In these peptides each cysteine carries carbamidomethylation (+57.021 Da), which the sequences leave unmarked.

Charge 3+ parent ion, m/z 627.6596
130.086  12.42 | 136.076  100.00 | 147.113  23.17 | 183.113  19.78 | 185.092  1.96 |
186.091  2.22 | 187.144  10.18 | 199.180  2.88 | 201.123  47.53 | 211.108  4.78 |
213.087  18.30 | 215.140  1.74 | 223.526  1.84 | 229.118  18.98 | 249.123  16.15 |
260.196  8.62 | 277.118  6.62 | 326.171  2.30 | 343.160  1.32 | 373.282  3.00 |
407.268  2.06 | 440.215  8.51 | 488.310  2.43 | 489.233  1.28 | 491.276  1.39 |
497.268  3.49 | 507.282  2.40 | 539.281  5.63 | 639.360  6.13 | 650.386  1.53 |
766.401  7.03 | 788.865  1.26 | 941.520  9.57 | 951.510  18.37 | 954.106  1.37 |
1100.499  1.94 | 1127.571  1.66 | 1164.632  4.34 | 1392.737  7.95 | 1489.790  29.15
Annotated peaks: y1 at 147.113, y2 at 260.196, y3 at 373.282, y3^2 at 187.144, y4 at 488.310, y6 at 766.401, y8 at 951.510, y10 at 1164.632, y11^2 at 639.360, y12 at 1392.737, y13 at 1489.790, y13^3 at 497.268, b2 at 229.118, b4 at 489.233, y1-17 at 130.086, b2-18 at 211.108, a2 at 201.123, int(PD-28) at 185.092, int(PD) at 213.087, int(PDI) at 326.171, int(DIN) at 343.160, int(PDIN) at 440.215, int(PDINV) at 539.281, imm Y at 136.076
Best candidate: EVYPDINVGKYDDLLK (prob. 99%)
Molecular formula: C86H133N19O28 | Monoisotopic mass: 1879.9567 Da | Precursor mass error: +0.1 ppm | Matched intensity: 82% | Protein: Large ribosomal subunit protein uL11 (rpl11p, A0A060HVY1) | Residues: 145-160 | Protein's organism: Nitrososphaera viennensis

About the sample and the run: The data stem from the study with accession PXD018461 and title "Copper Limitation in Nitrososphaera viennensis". organism=Nitrososphaera viennensis EN76. Enzyme: trypsin. The mass spectrometer used for acquisition was Q Exactive Plus. Peaks come from MaxQuant's processed lists, in which most multiply charged fragments are given as 1+.